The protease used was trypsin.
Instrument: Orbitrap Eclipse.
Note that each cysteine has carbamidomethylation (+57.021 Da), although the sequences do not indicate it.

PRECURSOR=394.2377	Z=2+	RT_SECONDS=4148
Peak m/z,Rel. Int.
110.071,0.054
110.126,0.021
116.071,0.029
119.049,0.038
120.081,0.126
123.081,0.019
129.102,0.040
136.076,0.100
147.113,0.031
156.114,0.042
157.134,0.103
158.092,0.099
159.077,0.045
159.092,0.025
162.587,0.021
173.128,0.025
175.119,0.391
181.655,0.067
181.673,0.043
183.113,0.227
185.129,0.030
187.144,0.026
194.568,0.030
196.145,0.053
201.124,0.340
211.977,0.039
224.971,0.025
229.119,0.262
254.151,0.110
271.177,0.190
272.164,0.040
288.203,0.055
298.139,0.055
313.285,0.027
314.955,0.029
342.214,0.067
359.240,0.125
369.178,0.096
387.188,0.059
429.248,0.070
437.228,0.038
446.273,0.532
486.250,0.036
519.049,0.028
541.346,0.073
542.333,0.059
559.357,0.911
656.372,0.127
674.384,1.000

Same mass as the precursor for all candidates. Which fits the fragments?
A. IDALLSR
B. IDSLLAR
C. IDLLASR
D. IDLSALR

It's D: IDLSALR.

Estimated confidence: 99%
Fragment annotation: int(AL-CO) at 157.134 | y1-NH3 at 158.092 | int(SA) at 159.077 | y1 at 175.119 | int(AL) at 185.129 | a2 at 201.124 | b2 at 229.119 | y2-NH3 at 271.177 | y2 at 288.203 | y3-NH3 at 342.214 | y3 at 359.240 | int(DLSA) at 387.188 | y4-NH3 at 429.248 | y4 at 446.273 | y5-H2O at 541.346 | y5-NH3 at 542.333 | y5 at 559.357 | y6-H2O at 656.372 | y6 at 674.384